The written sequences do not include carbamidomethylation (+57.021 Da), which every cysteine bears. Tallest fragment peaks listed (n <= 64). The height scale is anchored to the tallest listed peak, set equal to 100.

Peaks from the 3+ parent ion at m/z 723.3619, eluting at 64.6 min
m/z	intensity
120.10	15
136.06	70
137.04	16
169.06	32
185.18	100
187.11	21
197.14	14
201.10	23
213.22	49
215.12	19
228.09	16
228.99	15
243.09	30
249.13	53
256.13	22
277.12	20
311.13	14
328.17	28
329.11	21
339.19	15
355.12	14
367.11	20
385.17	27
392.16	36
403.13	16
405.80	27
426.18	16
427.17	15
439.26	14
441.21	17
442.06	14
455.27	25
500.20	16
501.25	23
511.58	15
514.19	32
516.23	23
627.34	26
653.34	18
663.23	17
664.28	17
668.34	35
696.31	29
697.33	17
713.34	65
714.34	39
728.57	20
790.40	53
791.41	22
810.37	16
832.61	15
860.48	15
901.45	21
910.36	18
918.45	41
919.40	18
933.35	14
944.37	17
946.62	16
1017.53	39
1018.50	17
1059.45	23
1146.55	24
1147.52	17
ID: IYDLNTIYIDYQHLSMR(+10.01)
Probability: 0.99
PTMs: a heavy SILAC label on R17
Bond coverage: 10 of 16
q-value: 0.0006
Interpreted peaks:
185.18: y1
403.13: y3
516.23: y4
653.34: y5
944.37: y7
1059.45: y8
668.34: y10++
832.61: y13++
946.62: y15++
277.12: b2
392.16: b3
385.17: y3-H2O
249.13: a2
136.06: Y immonium

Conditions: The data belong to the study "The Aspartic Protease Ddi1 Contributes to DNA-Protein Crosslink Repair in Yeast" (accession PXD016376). The biological material was derived from Saccharomyces cerevisiae. Sample conditions: material: chromatin fraction. Proteolysis was carried out with trypsin. Spectra were recorded on Orbitrap Fusion using HCD fragmentation. Fragments were measured at unit resolution, so match them within 0.5 m/z.